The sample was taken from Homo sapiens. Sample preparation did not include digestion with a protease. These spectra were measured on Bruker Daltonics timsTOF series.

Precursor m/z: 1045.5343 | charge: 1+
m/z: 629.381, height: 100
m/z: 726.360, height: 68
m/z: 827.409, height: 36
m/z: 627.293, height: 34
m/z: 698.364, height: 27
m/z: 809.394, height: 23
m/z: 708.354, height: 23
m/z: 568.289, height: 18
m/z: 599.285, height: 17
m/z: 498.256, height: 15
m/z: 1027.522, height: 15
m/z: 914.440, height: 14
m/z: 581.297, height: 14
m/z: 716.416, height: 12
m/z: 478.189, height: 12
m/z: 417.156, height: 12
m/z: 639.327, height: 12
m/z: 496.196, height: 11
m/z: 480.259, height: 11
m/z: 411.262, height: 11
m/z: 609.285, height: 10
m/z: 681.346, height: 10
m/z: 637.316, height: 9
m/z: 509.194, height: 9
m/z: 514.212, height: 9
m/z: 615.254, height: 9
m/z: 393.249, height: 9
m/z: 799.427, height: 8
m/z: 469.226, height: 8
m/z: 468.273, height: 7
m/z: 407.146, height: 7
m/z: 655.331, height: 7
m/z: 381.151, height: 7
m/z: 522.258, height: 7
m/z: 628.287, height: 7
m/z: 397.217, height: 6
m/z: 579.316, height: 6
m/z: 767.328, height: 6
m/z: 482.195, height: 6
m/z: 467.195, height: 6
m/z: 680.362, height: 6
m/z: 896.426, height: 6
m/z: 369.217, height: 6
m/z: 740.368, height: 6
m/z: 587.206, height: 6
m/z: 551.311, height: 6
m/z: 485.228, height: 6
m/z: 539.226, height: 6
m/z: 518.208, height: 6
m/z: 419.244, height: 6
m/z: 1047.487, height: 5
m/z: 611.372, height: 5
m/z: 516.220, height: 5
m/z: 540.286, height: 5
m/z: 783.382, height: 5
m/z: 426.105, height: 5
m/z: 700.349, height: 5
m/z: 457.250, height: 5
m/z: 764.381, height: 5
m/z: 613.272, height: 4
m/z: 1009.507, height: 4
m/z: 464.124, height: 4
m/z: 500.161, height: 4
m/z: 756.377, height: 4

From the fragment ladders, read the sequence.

Precursor record: m/z 1045.5343 | charge 1+ | neutral mass 1044.527 Da.

In the y series, reading runs from the C-terminus and begins at water plus a proton (19.018):
y? 419.244: +400.226 = a gap, not read here
y? 629.381: +210.137 = a gap (could be L/I + P, in either order)
y? 716.416: +87.035 = S
Step from the final y ion to the whole peptide (MH+): 329.12 = a gap, not read here

b ions: N-terminus first, starting mass one proton (1.007):
b? 417.156: +416.149 = a gap, not read here
b? 514.212: +97.056 = P
b? 627.293: +113.081 = L/I
b? 726.360: +99.067 = V
b? 827.409: +101.049 = T
b? 914.440: +87.031 = S
End of the b ladder to MH+ - H2O: 113.08 = L/I

These singly charged ions give only part of the sequence: {329.12}SPLVTSL. L = Leu or Ile.

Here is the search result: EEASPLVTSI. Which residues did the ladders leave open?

The gap of 329.12 is EEA, calculated 329.122.
Calculated mass 1044.534 Da; observed 1044.527 Da.

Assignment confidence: very high, 99%
Ions assigned: 411.262 (int PLVT) | 417.156 (b4+) | 419.244 (y4+) | 496.196 (b5-H2O+) | 514.212 (b5+) | 609.285 (b6-H2O+) | 611.372 (y6-H2O+) | 627.293 (b6+) | 628.287 (b6+ M+1) | 629.381 (y6+) | 698.364 (a7+) | 708.354 (b7-H2O+) | 716.416 (y7+) | 726.360 (b7+) | 809.394 (b8-H2O+) | 827.409 (b8+) | 896.426 (b9-H2O+) | 914.440 (b9+) | 1027.522 (precursor-H2O+)